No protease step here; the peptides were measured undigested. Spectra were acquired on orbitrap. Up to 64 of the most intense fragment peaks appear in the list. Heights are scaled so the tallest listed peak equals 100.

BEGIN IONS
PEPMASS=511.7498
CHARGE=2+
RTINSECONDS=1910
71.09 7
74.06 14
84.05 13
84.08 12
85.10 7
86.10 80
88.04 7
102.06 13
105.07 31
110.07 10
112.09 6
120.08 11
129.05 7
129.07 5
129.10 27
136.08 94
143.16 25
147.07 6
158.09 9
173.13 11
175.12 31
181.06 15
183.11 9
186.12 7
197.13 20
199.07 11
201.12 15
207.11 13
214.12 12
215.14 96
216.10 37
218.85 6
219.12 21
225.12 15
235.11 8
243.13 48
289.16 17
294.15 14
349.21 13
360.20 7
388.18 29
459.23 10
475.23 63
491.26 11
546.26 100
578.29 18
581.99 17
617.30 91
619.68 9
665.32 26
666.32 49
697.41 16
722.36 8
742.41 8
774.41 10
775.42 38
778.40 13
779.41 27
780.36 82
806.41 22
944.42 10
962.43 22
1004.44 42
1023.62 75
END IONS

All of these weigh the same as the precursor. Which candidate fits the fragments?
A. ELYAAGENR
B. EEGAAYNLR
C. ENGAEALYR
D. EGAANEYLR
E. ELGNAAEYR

(A)
Matched b and y ions: 7 for A, 1 for B, 2 for C, 1 for D and 3 for E.

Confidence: very strong, 99%
Identified fragments:
175.12: y1
289.16: y2
475.23: y4
546.26: y5
617.30: y6
780.36: y7
243.13: b2
158.09: y1-NH3
225.12: b2-H2O
388.18: b3-H2O
459.23: b4-H2O
102.06: a1
215.14: a2
129.07: internal-AG
207.11: internal-YA-CO
235.11: internal-YA
84.05: immonium E-H2O
86.10: immonium L/I
112.09: immonium R-NH3
136.08: immonium Y